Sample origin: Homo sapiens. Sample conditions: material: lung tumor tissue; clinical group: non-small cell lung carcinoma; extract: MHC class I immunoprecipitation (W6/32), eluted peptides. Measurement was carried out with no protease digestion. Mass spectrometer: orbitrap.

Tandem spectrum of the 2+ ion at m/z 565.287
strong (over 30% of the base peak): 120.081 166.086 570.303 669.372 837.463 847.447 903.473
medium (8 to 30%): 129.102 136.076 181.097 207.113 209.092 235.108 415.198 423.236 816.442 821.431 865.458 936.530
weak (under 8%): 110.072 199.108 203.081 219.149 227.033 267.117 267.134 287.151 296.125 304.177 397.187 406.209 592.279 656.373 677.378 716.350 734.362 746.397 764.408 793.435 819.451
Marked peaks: 166.086: y1 | 267.134: y2 | 423.236: y3 | 570.303: y4 | 669.372: y5 | 816.442: y6 | 903.473: y7 | 406.209: y3-NH3 | 209.092: b2-H2O | 296.125: b3-H2O | 199.108: a2 | 207.113: internal-SF-CO | 235.108: internal-SF | 304.177: internal-FR | 120.081: imm. F
Peptide matches:
1. EPSFVFRTF, 0.99
PTMs: none | Elemental formula: C55H76N12O14 | Explained intensity: 54% | Bond coverage: 7 of 8 | Protein: Phosphatidylinositol 4-phosphate 3-kinase C2 domain-containing subunit alpha (PIK3C2A, O00443) | Organism: Homo sapiens